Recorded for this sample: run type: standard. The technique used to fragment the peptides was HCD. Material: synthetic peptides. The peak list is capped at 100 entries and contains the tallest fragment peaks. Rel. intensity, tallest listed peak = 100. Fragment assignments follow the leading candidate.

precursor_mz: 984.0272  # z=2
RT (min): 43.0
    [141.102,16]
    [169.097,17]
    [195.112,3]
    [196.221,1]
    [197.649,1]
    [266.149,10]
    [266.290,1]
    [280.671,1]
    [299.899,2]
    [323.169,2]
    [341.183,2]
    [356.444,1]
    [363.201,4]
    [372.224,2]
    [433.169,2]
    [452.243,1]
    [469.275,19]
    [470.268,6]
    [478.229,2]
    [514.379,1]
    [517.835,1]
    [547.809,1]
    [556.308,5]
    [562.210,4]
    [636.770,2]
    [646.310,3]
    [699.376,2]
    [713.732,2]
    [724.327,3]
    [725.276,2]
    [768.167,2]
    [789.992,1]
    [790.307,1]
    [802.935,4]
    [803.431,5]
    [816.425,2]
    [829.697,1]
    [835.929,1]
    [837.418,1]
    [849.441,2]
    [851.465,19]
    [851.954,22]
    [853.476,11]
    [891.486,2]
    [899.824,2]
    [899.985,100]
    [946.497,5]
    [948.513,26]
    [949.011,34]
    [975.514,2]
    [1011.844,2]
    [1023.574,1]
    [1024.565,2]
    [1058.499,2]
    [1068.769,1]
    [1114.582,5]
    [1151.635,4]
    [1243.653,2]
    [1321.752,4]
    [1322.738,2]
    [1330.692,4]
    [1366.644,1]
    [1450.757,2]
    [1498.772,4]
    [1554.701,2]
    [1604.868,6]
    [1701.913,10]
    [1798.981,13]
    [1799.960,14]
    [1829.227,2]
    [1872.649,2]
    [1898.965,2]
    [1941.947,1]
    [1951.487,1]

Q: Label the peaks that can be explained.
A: {"y3+ +PQK": 372.224, "y4+ +P": 469.275, "y5+ +S": 556.308, "y8+ +PSL": 853.476, "y10+ +GI": 1023.574, "y11++ +A": 547.809, "y12+ +G": 1151.635, "y14+ +GL": 1321.752, "y17+ +PGE": 1604.868, "y17++": 802.935, "y18+ +P": 1701.913, "y18++": 851.465, "y19+ +P": 1798.981, "y19++": 899.985, "y20++ +P": 948.513, "b2+ +AP": 169.097, "b3+ +P": 266.149, "b4+ +P": 363.201, "b7+ +PGE": 646.310, "b9+ +GL": 816.425, "b13+": 1114.582, "b17+": 1498.772, "y4-NH3+": 452.243, "y19-NH3++": 891.486, "a2+": 141.102, "precursor-NH3++": 975.514, "int(PP)": 195.112, "int(PPQ)": 323.169, "int(PPPGE)": 478.229, "y17++ iso1": 803.431, "y20++ iso1": 949.011}

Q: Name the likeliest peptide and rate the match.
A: APPPPGEGLGAGIPSLSPPQK
Chance of being right: 99%

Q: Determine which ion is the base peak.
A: It is y19++ at m/z 899.985: the last 19 residues (PPPGEGLGAGIPSLSPPQK), charge 2+.

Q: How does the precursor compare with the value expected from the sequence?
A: The calculated m/z comes out at 984.0335, for an error of -6.4 ppm.

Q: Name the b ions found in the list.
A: b2, b3, b4, b7, b9, b13 and b17.